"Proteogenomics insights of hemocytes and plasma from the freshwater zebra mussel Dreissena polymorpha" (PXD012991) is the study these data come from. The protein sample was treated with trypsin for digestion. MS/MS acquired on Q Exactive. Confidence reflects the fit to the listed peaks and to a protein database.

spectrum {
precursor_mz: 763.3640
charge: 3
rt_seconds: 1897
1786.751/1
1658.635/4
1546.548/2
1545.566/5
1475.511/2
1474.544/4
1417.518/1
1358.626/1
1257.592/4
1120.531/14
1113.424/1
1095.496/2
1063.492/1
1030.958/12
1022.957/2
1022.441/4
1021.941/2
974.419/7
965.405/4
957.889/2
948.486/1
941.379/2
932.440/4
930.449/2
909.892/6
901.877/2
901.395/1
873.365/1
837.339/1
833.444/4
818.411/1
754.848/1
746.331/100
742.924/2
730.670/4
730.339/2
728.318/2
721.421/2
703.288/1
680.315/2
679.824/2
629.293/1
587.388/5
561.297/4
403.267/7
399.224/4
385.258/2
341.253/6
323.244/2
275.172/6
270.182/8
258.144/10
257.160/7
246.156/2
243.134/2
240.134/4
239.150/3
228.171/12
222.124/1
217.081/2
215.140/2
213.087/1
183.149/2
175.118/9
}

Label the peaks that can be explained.
b2+ (228.171); y2-H2O+ (257.160); y2-NH3+ (258.144); y2+ (275.172); b3-H2O+ (323.244); b3+ (341.253); y3-H2O+ (385.258); y3+ (403.267); y5+ (587.388); y11++ (629.293); y12++ (679.824); b13++ (728.318); y19+++ (730.339); y19+++ iso1 (730.670); y7+ (833.444); y16-NH3++ (901.395); y16++ (909.892); b8+ (930.449); y8+ (948.486); y17-H2O++ (965.405); y17++ (974.419); y18-H2O++ (1021.941); y18-NH3++ (1022.441); y18++ (1030.958); y10+ (1120.531); y11+ (1257.592); y12+ (1358.626)

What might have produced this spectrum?
VKLESQ(deam)EDTHGDDMDALKQK
Probability correct: 95%